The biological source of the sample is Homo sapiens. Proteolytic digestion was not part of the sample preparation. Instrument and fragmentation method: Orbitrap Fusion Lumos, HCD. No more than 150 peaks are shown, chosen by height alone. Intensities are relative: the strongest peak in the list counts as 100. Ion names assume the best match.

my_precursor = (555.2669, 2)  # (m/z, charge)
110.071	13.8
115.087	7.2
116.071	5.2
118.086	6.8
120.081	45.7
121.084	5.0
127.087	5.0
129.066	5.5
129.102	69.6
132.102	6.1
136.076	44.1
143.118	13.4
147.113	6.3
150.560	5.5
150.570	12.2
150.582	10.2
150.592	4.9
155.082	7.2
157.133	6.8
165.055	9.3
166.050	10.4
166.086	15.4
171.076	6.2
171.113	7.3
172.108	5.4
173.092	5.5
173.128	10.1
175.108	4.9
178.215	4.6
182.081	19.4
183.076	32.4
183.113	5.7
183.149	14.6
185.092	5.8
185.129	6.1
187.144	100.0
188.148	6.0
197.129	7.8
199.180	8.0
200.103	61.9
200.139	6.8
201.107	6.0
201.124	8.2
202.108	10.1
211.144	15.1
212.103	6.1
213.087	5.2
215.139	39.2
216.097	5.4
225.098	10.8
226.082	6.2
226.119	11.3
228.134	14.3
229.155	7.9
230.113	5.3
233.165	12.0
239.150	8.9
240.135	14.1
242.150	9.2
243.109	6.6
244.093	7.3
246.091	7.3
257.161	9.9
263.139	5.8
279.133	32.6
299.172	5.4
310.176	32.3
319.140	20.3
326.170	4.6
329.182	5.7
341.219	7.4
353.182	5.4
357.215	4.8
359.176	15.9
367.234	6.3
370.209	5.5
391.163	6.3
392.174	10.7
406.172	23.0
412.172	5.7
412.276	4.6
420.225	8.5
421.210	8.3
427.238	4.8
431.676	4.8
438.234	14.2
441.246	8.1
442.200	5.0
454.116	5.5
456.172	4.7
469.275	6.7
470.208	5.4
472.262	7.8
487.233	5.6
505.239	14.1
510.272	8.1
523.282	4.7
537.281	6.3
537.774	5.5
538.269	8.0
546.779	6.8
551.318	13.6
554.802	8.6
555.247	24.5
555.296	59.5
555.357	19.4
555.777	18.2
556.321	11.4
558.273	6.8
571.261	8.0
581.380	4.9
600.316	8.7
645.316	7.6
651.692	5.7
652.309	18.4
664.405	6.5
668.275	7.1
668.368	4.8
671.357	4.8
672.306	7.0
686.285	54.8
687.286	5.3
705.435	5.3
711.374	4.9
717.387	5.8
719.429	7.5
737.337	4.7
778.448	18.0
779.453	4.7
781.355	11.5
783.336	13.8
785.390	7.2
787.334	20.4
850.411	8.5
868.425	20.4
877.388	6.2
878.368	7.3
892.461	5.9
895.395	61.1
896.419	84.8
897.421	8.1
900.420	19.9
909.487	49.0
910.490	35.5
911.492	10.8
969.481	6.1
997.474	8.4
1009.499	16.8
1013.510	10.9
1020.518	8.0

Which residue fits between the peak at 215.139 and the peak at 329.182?
Here the gap is 114.043, a match for asparagine (N) with its residue mass of 114.043.

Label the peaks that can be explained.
{"182.081": "y1 +Y", "319.140": "y2 +H", "406.172": "y3 +S", "505.239": "y4 +V", "652.309": "y5 +F", "781.355": "y6 +E", "895.395": "y7 +N", "215.139": "b2 +TL", "329.182": "b3 +N", "487.233": "y4-H2O", "877.388": "y7-H2O", "878.368": "y7-NH3", "197.129": "b2-H2O", "187.144": "a2", "391.163": "int NEF", "110.071": "immonium H", "120.081": "immonium F", "136.076": "immonium Y", "121.084": "immonium F isotope", "188.148": "a2 isotope"}

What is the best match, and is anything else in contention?
TLNEFVSHY (secure, 99%)

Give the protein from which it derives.
Tyrosine-protein kinase FRK (FRK, P42685), residues 185 to 193.

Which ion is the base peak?
The annotation at m/z 187.144 is a2, which stands for the first 2 residues (TL), charge 1+, minus CO.